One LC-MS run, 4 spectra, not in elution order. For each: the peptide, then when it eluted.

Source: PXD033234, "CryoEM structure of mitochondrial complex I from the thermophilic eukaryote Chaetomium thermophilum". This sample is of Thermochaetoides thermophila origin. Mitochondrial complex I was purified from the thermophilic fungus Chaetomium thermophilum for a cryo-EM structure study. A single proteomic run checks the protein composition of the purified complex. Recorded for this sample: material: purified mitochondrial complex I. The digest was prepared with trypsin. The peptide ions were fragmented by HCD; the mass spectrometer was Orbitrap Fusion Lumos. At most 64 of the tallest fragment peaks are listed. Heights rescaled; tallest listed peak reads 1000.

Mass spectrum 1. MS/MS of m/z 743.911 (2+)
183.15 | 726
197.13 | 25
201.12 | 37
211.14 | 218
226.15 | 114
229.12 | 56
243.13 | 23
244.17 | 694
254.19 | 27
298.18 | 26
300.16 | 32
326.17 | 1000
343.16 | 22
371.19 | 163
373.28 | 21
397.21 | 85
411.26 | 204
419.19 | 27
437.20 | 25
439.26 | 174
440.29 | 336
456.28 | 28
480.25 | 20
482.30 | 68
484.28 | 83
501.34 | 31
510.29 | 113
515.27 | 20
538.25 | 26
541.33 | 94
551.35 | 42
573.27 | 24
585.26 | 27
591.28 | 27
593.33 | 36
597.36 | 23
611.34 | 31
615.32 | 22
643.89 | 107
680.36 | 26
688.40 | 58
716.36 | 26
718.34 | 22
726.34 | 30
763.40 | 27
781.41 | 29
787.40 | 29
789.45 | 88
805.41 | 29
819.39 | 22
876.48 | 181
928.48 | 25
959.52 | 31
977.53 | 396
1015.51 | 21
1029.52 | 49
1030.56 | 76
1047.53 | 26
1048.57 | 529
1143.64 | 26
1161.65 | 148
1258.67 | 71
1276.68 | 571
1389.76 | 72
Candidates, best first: {"PIDIATSTFTPVPK": "high, 99%"}
Annotated peaks:
183.15 | 726 a2+
197.13 | 25 internal PV
201.12 | 37 internal ID-CO
211.14 | 218 b2+
226.15 | 114 y2-H2O+
229.12 | 56 internal ID
243.13 | 23 unknown
244.17 | 694 y2+
254.19 | 27 unknown
298.18 | 26 a3+
300.16 | 32 internal DIA
326.17 | 1000 b3+
343.16 | 22 unknown
371.19 | 163 unknown
373.28 | 21 unknown
397.21 | 85 unknown
411.26 | 204 a4+
419.19 | 27 unknown
437.20 | 25 internal TSTF
439.26 | 174 b4+
440.29 | 336 y4+
456.28 | 28 unknown
480.25 | 20 unknown
482.30 | 68 a5+
484.28 | 83 unknown
501.34 | 31 unknown
510.29 | 113 b5+
515.27 | 20 unknown
538.25 | 26 unknown
541.33 | 94 y5+
551.35 | 42 unknown
573.27 | 24 unknown
585.26 | 27 unknown
591.28 | 27 unknown
593.33 | 36 b6-H2O+
597.36 | 23 unknown
611.34 | 31 b6+
615.32 | 22 unknown
643.89 | 107 unknown
680.36 | 26 b7-H2O+
688.40 | 58 y6+
716.36 | 26 unknown
718.34 | 22 unknown
726.34 | 30 unknown
763.40 | 27 unknown
781.41 | 29 b8-H2O+
787.40 | 29 unknown
789.45 | 88 y7+
805.41 | 29 unknown
819.39 | 22 unknown
876.48 | 181 y8+
928.48 | 25 b9-H2O+
959.52 | 31 y9-H2O+
977.53 | 396 y9+
1015.51 | 21 unknown
1029.52 | 49 b10-H2O+
1030.56 | 76 y10-H2O+
1047.53 | 26 b10+
1048.57 | 529 y10+
1143.64 | 26 y11-H2O+
1161.65 | 148 y11+
1258.67 | 71 y12-H2O+
1276.68 | 571 y12+
1389.76 | 72 y13+
Eluted at 48.0 min

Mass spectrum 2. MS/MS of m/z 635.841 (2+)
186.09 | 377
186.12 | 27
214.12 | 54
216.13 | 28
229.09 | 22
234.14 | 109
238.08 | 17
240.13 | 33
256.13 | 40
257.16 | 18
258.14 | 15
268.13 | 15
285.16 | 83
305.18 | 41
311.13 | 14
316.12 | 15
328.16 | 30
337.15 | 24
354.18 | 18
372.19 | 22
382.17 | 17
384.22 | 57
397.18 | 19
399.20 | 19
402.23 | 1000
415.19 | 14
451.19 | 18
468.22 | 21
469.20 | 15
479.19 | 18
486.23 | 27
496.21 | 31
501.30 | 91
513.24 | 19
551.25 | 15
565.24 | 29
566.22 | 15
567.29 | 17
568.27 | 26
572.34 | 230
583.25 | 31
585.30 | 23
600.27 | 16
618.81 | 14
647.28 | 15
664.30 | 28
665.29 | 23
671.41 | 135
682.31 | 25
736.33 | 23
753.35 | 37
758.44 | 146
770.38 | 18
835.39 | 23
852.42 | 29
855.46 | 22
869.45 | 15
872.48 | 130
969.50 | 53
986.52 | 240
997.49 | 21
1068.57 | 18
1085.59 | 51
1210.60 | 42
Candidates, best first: {"ANVNNSVAVPASK": "high, 99%"}
Annotated peaks:
186.09 | 377 b2+
186.12 | 27 internal NV-CO
214.12 | 54 internal NV
216.13 | 28 y2-H2O+
229.09 | 22 internal NN
234.14 | 109 y2+
238.08 | 17 unknown
240.13 | 33 internal SVA-H2O
256.13 | 40 internal PAS
257.16 | 18 a3+
258.14 | 15 internal SVA
268.13 | 15 b3-NH3+
285.16 | 83 b3+
305.18 | 41 y3+
311.13 | 14 unknown
316.12 | 15 internal NNS
328.16 | 30 internal NVN
337.15 | 24 unknown
354.18 | 18 unknown
372.19 | 22 internal NSVA
382.17 | 17 b4-NH3+
384.22 | 57 y4-H2O+
397.18 | 19 unknown
399.20 | 19 b4+
402.23 | 1000 y4+
415.19 | 14 internal VNNS
451.19 | 18 unknown
468.22 | 21 unknown
469.20 | 15 unknown
479.19 | 18 unknown
486.23 | 27 unknown
496.21 | 31 b5-NH3+
501.30 | 91 y5+
513.24 | 19 b5+
551.25 | 15 unknown
565.24 | 29 unknown
566.22 | 15 unknown
567.29 | 17 unknown
568.27 | 26 unknown
572.34 | 230 y6+
583.25 | 31 b6-NH3+
585.30 | 23 unknown
600.27 | 16 b6+
618.81 | 14 unknown
647.28 | 15 unknown
664.30 | 28 unknown
665.29 | 23 unknown
671.41 | 135 y7+
682.31 | 25 b7-NH3+
736.33 | 23 unknown
753.35 | 37 b8-NH3+
758.44 | 146 y8+
770.38 | 18 b8+
835.39 | 23 unknown
852.42 | 29 b9-NH3+
855.46 | 22 y9-NH3+
869.45 | 15 b9+
872.48 | 130 y9+
969.50 | 53 y10-NH3+
986.52 | 240 y10+
997.49 | 21 unknown
1068.57 | 18 y11-NH3+
1085.59 | 51 y11+
1210.60 | 42 unknown
Eluted at 25.7 min

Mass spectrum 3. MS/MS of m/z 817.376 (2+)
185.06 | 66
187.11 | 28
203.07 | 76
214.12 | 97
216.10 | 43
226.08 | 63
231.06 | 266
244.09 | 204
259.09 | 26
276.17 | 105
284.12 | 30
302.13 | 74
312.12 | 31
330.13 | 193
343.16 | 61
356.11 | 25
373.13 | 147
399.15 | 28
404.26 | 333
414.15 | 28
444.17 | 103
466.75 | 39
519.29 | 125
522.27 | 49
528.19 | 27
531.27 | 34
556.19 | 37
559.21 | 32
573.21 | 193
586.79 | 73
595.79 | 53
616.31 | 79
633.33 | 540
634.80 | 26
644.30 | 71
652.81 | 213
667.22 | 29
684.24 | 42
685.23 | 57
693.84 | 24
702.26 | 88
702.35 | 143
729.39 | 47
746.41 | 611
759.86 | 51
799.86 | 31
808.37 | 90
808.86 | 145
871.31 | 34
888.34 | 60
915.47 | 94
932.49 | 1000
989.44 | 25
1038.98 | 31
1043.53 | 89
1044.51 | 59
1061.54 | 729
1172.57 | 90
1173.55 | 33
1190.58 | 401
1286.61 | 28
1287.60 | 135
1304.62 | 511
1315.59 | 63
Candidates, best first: {"DDVNEEWINDKTR": "high, 99%"}
Annotated peaks:
185.06 | 66 unknown
187.11 | 28 unknown
203.07 | 76 a2+
214.12 | 97 internal VN
216.10 | 43 internal NE-CO
226.08 | 63 internal NE-H2O
231.06 | 266 b2+
244.09 | 204 internal NE
259.09 | 26 internal EE
276.17 | 105 y2+
284.12 | 30 unknown
302.13 | 74 a3+
312.12 | 31 b3-H2O+
330.13 | 193 b3+
343.16 | 61 internal VNE
356.11 | 25 unknown
373.13 | 147 internal NEE
399.15 | 28 unknown
404.26 | 333 y3+
414.15 | 28 unknown
444.17 | 103 b4+
466.75 | 39 y7++
519.29 | 125 y4+
522.27 | 49 y8-H2O++
528.19 | 27 unknown
531.27 | 34 y8++
556.19 | 37 b5-NH3+
559.21 | 32 internal NEEW
573.21 | 193 b5+
586.79 | 73 y9-H2O++
595.79 | 53 y9++
616.31 | 79 y5-NH3+
633.33 | 540 y5+
634.80 | 26 unknown
644.30 | 71 y10-NH3++
652.81 | 213 y10++
667.22 | 29 unknown
684.24 | 42 b6-H2O+
685.23 | 57 b6-NH3+
693.84 | 24 y11-NH3++
702.26 | 88 b6+
702.35 | 143 y11++
729.39 | 47 y6-NH3+
746.41 | 611 y6+
759.86 | 51 y12++
799.86 | 31 unknown
808.37 | 90 precursor-H2O++
808.86 | 145 precursor-NH3++
871.31 | 34 b7-NH3+
888.34 | 60 b7+
915.47 | 94 y7-NH3+
932.49 | 1000 y7+
989.44 | 25 unknown
1038.98 | 31 unknown
1043.53 | 89 y8-H2O+
1044.51 | 59 y8-NH3+
1061.54 | 729 y8+
1172.57 | 90 y9-H2O+
1173.55 | 33 y9-NH3+
1190.58 | 401 y9+
1286.61 | 28 y10-H2O+
1287.60 | 135 y10-NH3+
1304.62 | 511 y10+
1315.59 | 63 unknown
Eluted at 32.2 min

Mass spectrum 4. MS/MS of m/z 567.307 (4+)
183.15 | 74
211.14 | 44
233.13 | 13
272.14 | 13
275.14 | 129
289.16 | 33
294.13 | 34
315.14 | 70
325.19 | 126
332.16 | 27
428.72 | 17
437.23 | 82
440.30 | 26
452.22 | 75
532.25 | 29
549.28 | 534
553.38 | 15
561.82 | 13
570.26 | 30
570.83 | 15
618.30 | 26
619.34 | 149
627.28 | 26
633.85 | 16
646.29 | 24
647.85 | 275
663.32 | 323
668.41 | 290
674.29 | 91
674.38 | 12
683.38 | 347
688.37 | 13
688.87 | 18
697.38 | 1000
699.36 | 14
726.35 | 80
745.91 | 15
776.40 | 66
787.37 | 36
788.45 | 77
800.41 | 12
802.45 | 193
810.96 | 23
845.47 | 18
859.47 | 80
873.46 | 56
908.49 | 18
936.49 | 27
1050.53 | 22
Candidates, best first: {"RALVIDPNRSN(deam)GVPLNPYNR": "fairly high, 95%"}
Annotated peaks:
183.15 | 74 internal PL-CO
211.14 | 44 internal PL
233.13 | 13 unknown
272.14 | 13 y2-NH3+
275.14 | 129 y4++
289.16 | 33 y2+
294.13 | 34 unknown
315.14 | 70 unknown
325.19 | 126 internal PLN
332.16 | 27 y5++
428.72 | 17 y7-NH3++
437.23 | 82 y7++
440.30 | 26 b4+
452.22 | 75 y3+
532.25 | 29 y4-NH3+
549.28 | 534 y4+
553.38 | 15 b5+
561.82 | 13 b10++
570.26 | 30 internal PNRSN(deam)
570.83 | 15 unknown
618.30 | 26 unknown
619.34 | 149 b11++
627.28 | 26 internal PNRSN(deam)G
633.85 | 16 unknown
646.29 | 24 y5-NH3+
647.85 | 275 b12++
663.32 | 323 y5+
668.41 | 290 b6+
674.29 | 91 unknown
674.38 | 12 unknown
683.38 | 347 unknown
688.37 | 13 b13-H2O++
688.87 | 18 b13-NH3++
697.38 | 1000 b13++
699.36 | 14 unknown
726.35 | 80 unknown
745.91 | 15 b14++
776.40 | 66 y6+
787.37 | 36 unknown
788.45 | 77 unknown
800.41 | 12 unknown
802.45 | 193 b15++
810.96 | 23 unknown
845.47 | 18 unknown
859.47 | 80 b16++
873.46 | 56 y7+
908.49 | 18 unknown
936.49 | 27 unknown
1050.53 | 22 unknown
Eluted at 35.0 min